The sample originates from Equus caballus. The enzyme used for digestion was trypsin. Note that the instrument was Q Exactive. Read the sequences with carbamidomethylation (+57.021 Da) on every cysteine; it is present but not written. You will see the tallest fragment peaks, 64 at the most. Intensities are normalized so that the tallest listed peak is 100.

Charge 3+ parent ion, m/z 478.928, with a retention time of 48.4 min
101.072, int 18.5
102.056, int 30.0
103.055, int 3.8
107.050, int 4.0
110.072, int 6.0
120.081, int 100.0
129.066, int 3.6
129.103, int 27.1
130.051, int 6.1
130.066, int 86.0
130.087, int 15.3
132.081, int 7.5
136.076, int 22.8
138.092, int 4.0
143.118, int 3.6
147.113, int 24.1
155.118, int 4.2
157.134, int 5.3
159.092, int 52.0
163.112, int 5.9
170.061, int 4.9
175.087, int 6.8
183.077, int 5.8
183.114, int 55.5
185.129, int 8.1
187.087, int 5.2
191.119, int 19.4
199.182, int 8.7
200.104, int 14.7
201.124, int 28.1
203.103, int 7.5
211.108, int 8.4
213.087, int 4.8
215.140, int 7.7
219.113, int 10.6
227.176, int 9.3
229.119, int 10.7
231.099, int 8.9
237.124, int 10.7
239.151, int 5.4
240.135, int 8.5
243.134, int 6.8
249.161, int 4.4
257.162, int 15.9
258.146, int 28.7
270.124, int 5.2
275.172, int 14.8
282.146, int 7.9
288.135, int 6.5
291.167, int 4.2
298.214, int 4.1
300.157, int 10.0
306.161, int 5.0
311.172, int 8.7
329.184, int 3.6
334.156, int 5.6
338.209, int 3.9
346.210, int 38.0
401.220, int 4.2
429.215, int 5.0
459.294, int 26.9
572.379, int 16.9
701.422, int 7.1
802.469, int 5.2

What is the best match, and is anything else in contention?
EVAFWTELLAQK (99%)

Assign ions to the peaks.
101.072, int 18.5 [Imm-Q]
102.056, int 30.0 [a1]
103.055, int 3.8 [unassigned]
107.050, int 4.0 [unassigned]
110.072, int 6.0 [unassigned]
120.081, int 100.0 [Imm-F]
129.066, int 3.6 [unassigned]
129.103, int 27.1 [y1-H2O]
130.051, int 6.1 [unassigned]
130.066, int 86.0 [unassigned]
130.087, int 15.3 [y1-NH3]
132.081, int 7.5 [unassigned]
136.076, int 22.8 [unassigned]
138.092, int 4.0 [y2 2+]
143.118, int 3.6 [unassigned]
147.113, int 24.1 [y1]
155.118, int 4.2 [unassigned]
157.134, int 5.3 [internal LA-CO]
159.092, int 52.0 [Imm-W]
163.112, int 5.9 [unassigned]
170.061, int 4.9 [unassigned]
175.087, int 6.8 [unassigned]
183.077, int 5.8 [unassigned]
183.114, int 55.5 [unassigned]
185.129, int 8.1 [internal LA]
187.087, int 5.2 [unassigned]
191.119, int 19.4 [internal AF-CO]
199.182, int 8.7 [internal LL-CO]
200.104, int 14.7 [internal AQ]
201.124, int 28.1 [a2]
203.103, int 7.5 [internal TE-CO]
211.108, int 8.4 [b2-H2O]
213.087, int 4.8 [internal TE-H2O]
215.140, int 7.7 [internal EL-CO]
219.113, int 10.6 [internal AF]
227.176, int 9.3 [internal LL]
229.119, int 10.7 [b2]
231.099, int 8.9 [internal TE]
237.124, int 10.7 [unassigned]
239.151, int 5.4 [unassigned]
240.135, int 8.5 [unassigned]
243.134, int 6.8 [internal EL]
249.161, int 4.4 [unassigned]
257.162, int 15.9 [y2-H2O]
258.146, int 28.7 [y2-NH3]
270.124, int 5.2 [internal WT-H2O]
275.172, int 14.8 [y2]
282.146, int 7.9 [b3-H2O]
288.135, int 6.5 [internal WT]
291.167, int 4.2 [unassigned]
298.214, int 4.1 [internal LLA]
300.157, int 10.0 [b3]
306.161, int 5.0 [internal FW-CO]
311.172, int 8.7 [unassigned]
329.184, int 3.6 [y3-NH3]
334.156, int 5.6 [internal FW]
338.209, int 3.9 [unassigned]
346.210, int 38.0 [y3]
401.220, int 4.2 [unassigned]
429.215, int 5.0 [b4-H2O]
459.294, int 26.9 [y4]
572.379, int 16.9 [y5]
701.422, int 7.1 [y6]
802.469, int 5.2 [y7]

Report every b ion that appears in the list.
b2 and b3.

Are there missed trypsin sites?
Count: 0.

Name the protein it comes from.
Carboxylic ester hydrolase (LOC100050685, A0A9L0SFT5), residues 529 to 540.

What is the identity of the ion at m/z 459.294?
At m/z 459.294 the ion is y4, which denotes the last 4 residues (LAQK), charge 1+.